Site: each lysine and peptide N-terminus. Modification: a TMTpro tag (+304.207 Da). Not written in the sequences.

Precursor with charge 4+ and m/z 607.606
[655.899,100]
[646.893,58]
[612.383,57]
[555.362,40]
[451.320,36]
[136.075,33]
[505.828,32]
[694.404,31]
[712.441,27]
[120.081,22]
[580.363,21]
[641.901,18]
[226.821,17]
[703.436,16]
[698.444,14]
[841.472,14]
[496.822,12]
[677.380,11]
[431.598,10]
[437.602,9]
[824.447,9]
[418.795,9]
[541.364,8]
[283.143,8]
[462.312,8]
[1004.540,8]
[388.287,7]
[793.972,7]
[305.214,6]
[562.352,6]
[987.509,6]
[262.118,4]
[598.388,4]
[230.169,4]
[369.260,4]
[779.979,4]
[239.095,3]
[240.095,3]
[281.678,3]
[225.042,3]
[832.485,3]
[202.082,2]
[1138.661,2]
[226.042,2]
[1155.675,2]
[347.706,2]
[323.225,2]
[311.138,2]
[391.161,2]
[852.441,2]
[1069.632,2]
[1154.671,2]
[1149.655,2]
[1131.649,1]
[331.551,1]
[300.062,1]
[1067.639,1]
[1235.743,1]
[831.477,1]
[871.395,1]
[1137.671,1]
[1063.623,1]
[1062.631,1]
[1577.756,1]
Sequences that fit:
1) KVSSVNSIYFNEK, 0.99
Modified residues: only the fixed ones; Intensity explained: 81%; Bonds covered: 12 of 12
Ion assignments: immonium F 120.081, immonium Y 136.075, internal-NS 202.082, internal-FN 262.118, y2-H2O 2+ 281.678, internal-YF-CO 283.143, whole tag 305.214, internal-YF 311.138, y3 2+ 347.706, b1 2+ 369.260, internal-FNE 391.161, b2 2+ 418.795, y1 451.320, b3 2+ 462.312, b4-H2O 2+ 496.822, b4 2+ 505.828, b5 2+ 555.362, y2-H2O 562.352, y2 580.363, b6 2+ 612.383, b7-H2O 2+ 646.893, b7 2+ 655.899, y3-NH3 677.380, y3 694.404, b8-H2O 2+ 703.436, b8 2+ 712.441, b9 2+ 793.972, y4-NH3 824.447, y4 841.472, y5-NH3 987.509, y5 1004.540

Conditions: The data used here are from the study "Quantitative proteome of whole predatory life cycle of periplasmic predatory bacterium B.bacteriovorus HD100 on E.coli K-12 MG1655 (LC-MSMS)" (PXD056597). The origin of the sample is Bdellovibrio bacteriovorus HD100. Sample details: strain: HD100 and K-12 MG1655; material: cell pellet; genotype: wild type; medium: Ca/HEPES buffer. The protein sample was treated with trypsin for digestion. The instrument in this experiment was Orbitrap Fusion Lumos.